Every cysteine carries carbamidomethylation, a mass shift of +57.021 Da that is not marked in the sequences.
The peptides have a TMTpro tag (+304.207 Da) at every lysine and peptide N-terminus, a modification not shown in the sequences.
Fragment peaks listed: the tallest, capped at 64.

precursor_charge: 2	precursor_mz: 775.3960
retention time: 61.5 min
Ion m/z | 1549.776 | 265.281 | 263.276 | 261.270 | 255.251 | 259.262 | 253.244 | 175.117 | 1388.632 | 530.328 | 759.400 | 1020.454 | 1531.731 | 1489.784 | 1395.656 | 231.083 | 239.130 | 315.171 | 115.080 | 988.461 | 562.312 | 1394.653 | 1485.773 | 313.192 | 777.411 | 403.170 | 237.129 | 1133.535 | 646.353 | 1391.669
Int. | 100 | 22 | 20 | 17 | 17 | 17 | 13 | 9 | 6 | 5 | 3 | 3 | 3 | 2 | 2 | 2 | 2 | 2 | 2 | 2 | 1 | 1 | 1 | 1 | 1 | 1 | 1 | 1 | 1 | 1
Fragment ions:
- 175.117: y1 +R
- 530.328: y4 +LIE
- 759.400: y6 +ND
- 988.461: y9 +GGD
- 562.312: b2 +QE
- 1020.454: b7
- 1133.535: b8 +L
- 1549.776: precursor
Sequence: QEGGDNDLIER
Assignment confidence: probable
Other possibilities: none found
Mass error: +4.5 ppm | Neutral mass: 1548.777 Da | Residues the ladder does not order: Q1-E2, G3-D5, N6-D7, I9-E10

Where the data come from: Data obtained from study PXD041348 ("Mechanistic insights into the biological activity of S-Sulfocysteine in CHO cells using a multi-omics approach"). The material is from Cricetulus griseus. The sample: run type: fraction series; strain: CHO-K1 GS; material: cells; extract: tryptic peptides, high pH reversed-phase fraction; fraction: fraction 1. Protease: trypsin. The peptides were measured on timsTOF Pro.